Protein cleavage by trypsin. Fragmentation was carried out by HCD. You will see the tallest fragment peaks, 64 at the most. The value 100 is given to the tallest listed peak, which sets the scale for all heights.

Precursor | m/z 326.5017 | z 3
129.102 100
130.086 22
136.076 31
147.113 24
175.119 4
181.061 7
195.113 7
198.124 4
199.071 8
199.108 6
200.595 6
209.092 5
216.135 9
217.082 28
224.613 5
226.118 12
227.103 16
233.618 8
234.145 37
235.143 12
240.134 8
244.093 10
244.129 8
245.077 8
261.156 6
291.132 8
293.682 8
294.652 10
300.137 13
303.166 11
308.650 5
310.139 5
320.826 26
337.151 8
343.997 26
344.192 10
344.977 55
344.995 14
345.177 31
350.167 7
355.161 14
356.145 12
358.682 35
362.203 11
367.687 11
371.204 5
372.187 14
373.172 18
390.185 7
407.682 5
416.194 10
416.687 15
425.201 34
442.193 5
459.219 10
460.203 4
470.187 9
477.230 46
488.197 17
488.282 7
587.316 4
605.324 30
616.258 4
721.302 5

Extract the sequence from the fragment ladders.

With m/z 326.5017 and charge 3+, the precursor has a neutral mass of 976.483 Da.

y ladder as read from the C-terminus, with water plus a proton (19.018) as the base:
y1 147.113: +128.095 = K
y2 234.145: +87.032 = S
y3 362.203: +128.058 = Q
y4 477.230: +115.027 = D
y5 605.324: +128.094 = K
Step from the final y ion to the whole peptide (MH+): 372.17 = perhaps W + W

b series | from N-terminus | start H+ (1.007):
b2 244.129: +243.122 = a gap, perhaps D + K, or R + S
b3 373.172: +129.043 = E

The steps fix <243.122>EKDQSK, where a mass stands for residues that they leave open.

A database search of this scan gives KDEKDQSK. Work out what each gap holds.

KD accounts for the 243.122 gap (calc. 243.122).
The peptide's calculated mass is 976.483 Da.

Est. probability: 0.99
Fragment matches:
129.102: y1-H2O
130.086: y1-NH3
147.113: y1
216.135: a2
217.082: internal DE-CO
226.118: b2-H2O
227.103: b2-NH3
234.145: y2
244.093: internal DQ
244.129: b2
245.077: internal DE
294.652: y5-NH3²⁺
300.137: b5-NH3²⁺
303.166: y5²⁺
308.650: b5²⁺
320.826: precursor-NH3³⁺
344.192: y3-H2O
345.177: a3
355.161: b3-H2O
356.145: b3-NH3
358.682: y6-H2O²⁺
362.203: y3
367.687: y6²⁺
372.187: internal KDQ
373.172: b3
407.682: b7-NH3²⁺
416.194: b7²⁺
416.687: y7-NH3²⁺
425.201: y7²⁺
459.219: y4-H2O
460.203: y4-NH3
477.230: y4
488.197: internal DEKD
587.316: y5-H2O
605.324: y5